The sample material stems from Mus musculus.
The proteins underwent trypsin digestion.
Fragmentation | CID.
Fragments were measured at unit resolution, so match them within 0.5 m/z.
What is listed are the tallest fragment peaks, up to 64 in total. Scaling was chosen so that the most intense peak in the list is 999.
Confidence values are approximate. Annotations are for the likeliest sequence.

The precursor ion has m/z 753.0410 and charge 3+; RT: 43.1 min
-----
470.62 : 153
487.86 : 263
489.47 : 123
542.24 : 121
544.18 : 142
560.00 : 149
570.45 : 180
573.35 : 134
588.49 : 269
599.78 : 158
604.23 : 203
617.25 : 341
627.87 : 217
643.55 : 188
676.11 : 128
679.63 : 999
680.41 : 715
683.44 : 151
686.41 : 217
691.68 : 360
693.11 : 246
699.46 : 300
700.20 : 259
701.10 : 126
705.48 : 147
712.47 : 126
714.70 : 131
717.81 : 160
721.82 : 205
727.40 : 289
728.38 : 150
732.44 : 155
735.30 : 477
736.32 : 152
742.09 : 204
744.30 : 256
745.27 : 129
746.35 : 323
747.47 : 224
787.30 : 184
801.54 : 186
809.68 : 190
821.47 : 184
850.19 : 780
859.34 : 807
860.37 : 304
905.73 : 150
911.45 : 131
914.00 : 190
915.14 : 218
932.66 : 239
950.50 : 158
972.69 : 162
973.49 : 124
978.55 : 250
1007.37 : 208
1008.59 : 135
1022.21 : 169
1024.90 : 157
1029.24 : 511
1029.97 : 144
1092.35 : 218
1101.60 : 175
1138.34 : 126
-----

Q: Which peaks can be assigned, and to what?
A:
mz,ion
617.25,y5
746.35,y6 +E
859.34,y7 +L
693.11,y11 2+
850.19,y14 2+ +GEQ
914.00,y15 2+ +Q
978.55,y16 2+ +E
1029.24,y17 2+ +T
643.55,b11 2+
860.37,y7 iso1

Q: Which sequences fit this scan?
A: AETEQGEQQRQLLEEELAR (confidence 0.99)

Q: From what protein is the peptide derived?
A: Plectin (Plec, Q9QXS1), residues 1865 to 1883.

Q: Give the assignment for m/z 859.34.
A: m/z 859.34 represents y7, namely the last 7 residues (LEEELAR), charge 1+.

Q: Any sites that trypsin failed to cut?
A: 1 missed, following R10.